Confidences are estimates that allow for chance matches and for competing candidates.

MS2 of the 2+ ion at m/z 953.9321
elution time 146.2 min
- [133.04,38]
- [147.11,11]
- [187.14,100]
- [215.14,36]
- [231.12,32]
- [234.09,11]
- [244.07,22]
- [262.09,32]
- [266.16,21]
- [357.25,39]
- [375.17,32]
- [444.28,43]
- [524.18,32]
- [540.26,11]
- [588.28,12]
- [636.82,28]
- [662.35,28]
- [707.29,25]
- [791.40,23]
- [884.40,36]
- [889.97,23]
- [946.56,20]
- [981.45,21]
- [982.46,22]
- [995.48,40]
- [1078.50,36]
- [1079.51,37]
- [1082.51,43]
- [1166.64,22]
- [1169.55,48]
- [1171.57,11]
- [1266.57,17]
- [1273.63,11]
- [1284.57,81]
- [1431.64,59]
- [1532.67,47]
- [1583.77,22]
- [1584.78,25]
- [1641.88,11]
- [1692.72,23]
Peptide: TIC[Carbamidomethyl]TFDSSGFESMSPIK [very high, 99%]
Mods: carbamidomethylation on C3; Error: +0.4 ppm; Explained intensity: 62%; Cleavages seen: 12 of 16; Organism: Homo sapiens; Neutral mass: 1905.850 Da
Interpreted peaks: 133.04 Imm-C(cam); 147.11 y1; 187.14 a2; 215.14 b2; 234.09 internal C[Carbamidomethyl]T-CO; 244.07 internal C[Carbamidomethyl]T-H2O; 262.09 internal C[Carbamidomethyl]T; 357.25 y3; 375.17 b3; 444.28 y4; 524.18 internal C[Carbamidomethyl]TFD; 662.35 y6; 791.40 y7; 995.48 y9; 1082.51 y10; 1169.55 y11; 1266.57 y12-H2O; 1284.57 y12; 1431.64 y13; 1692.72 y15

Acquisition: organism=Homo sapiens. Nuclear extracts incubated with immobilised DNA baits; on-bead digestion, direct dimethyl labeling (forward/reverse swap) or label-free; nuclear proteomes by FASP with SAX fractionation and UPS2 spike-in; Q Exactive LC-MS/MS. Experimental condition: strain: K562; treatment: none (nuclear proteome); extract: nuclear extract, FASP digest; method: label-free, SAX fractionation; fraction: SAX pH 5. Peptides were produced with trypsin as the protease. The fragmentation method was HCD.